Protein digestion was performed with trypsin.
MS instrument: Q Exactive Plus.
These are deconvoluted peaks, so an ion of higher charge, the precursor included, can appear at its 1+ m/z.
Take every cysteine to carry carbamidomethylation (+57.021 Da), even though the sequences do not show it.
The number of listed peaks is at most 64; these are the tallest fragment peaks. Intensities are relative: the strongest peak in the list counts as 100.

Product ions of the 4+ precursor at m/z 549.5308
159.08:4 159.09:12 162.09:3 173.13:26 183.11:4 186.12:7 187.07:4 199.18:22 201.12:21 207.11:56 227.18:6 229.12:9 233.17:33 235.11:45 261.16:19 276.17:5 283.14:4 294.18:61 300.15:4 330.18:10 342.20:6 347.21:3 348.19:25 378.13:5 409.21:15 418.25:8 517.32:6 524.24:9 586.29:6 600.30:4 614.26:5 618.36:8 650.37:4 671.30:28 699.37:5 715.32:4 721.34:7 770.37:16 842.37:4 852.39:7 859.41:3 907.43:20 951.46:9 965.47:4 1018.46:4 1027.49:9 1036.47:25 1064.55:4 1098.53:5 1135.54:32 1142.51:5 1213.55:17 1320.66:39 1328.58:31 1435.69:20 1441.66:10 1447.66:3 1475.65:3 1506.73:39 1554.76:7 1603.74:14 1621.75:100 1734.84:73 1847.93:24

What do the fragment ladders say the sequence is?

At charge 4+, a precursor m/z of 549.5308 gives a neutral mass of 2194.094 Da.

From the C-terminus, the y series, with water plus one proton (19.018) as its origin:
y2 294.18: +275.16 = perhaps F + K (order unknown)
y3 409.21: +115.03 = D
y4 524.24: +115.03 = D
y5 671.30: +147.06 = F
y6 770.37: +99.07 = V
y7 907.43: +137.06 = H
y8 1036.47: +129.04 = E
y9 1135.54: +99.07 = V
y11 1320.66: +185.12 = perhaps G + K (order unknown)
y12 1435.69: +115.03 = D
y13 1506.73: +71.04 = A
y14 1621.75: +115.02 = D
y15 1734.84: +113.09 = L/I
y16 1847.93: +113.09 = L/I
From the final y ion to the whole peptide (MH+): 347.17 = a gap (residues unknown)

b ladder, starting at 1.007 for a proton, read from the N-terminus:
b2 201.12: +200.11 = perhaps L/I + S, or T + V (order unknown)
b3 348.19: +147.07 = F

That gives {200.11}FLLDAD{185.12}VEHVFDD{275.16}; these steps do not settle the rest. Mass does not tell L from I, so L stands for either.

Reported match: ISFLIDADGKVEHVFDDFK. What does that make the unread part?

200.11 = IS (calculated 200.116)
185.12 = GK (calculated 185.116)
275.16 = FK (calculated 275.163)
Whole peptide: calculated 2194.095 Da, measured 2194.094.

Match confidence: 0.99
Assignments: 294.18 -> y2, 409.21 -> y3, 524.24 -> y4, 671.30 -> y5, 770.37 -> y6, 907.43 -> y7, 1036.47 -> y8, 1135.54 -> y9, 1320.66 -> y11, 1435.69 -> y12, 1506.73 -> y13, 1621.75 -> y14, 1734.84 -> y15, 1847.93 -> y16, 201.12 -> b2, 348.19 -> b3, 276.17 -> y2-H2O, 1018.46 -> y8-H2O, 1603.74 -> y14-H2O, 859.41 -> y15-NH3++, 183.11 -> b2-H2O, 330.18 -> b3-H2O, 173.13 -> a2, 159.08 -> internal-DA-CO, 186.12 -> internal-GK, 187.07 -> internal-DA, 199.18 -> internal-LI-CO, 207.11 -> internal-SF-CO, 227.18 -> internal-LI, 229.12 -> internal-ID, 233.17 -> internal-FL-CO, 235.11 -> internal-SF, 261.16 -> internal-FL, 342.20 -> internal-LID, 378.13 -> internal-FDD